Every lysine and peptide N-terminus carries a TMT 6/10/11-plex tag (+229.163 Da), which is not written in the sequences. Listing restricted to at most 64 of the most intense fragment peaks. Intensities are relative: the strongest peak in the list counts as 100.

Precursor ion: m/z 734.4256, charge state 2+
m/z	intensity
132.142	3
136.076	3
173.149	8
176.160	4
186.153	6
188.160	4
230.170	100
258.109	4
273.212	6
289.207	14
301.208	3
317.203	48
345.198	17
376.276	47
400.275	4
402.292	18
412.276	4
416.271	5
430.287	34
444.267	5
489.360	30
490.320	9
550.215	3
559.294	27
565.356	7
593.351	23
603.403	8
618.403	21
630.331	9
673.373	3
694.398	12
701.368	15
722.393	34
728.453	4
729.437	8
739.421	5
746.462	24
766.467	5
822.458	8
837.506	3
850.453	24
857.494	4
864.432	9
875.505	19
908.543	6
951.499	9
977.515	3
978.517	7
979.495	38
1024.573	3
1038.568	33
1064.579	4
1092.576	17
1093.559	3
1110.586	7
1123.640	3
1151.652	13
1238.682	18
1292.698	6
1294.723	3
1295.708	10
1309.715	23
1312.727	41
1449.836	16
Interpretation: SIYEQELK
Assignment confidence: 0.99
Other contenders: none
PTMs: only the fixed ones
Monoisotopic mass: 1466.8386 Da
Precursor mass error: -1.4 ppm
Share of listed intensity explained: 67%
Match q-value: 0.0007
Measured neutral mass: 1466.837 Da
Order not fixed by the main ion series: none
Fragment ions:
  136.08 Imm-Y
  230.17 intact tag
  258.11 int(EQ)
  289.21 a1+
  317.20 b1+
  376.28 y1+
  402.29 a2+
  412.28 b2-H2O+
  430.29 b2+
  489.36 y2+
  550.22 int(YEQE)
  565.36 a3+
  593.35 b3+
  618.40 y3+
  694.40 a4+
  722.39 b4+
  728.45 y4-H2O+
  729.44 y4-NH3+
  746.46 y4+
  822.46 a5+
  850.45 b5+
  857.49 y5-H2O+
  875.51 y5+
  951.50 a6+
  979.50 b6+
  1038.57 y6+
  1064.58 a7+
  1092.58 b7+
  1151.65 y7+

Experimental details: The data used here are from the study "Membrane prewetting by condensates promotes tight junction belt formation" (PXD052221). Sample source (organism): Canis lupus familiaris. The peptides come from proteins digested with trypsin. What were the spectra measured on? Orbitrap Fusion Lumos.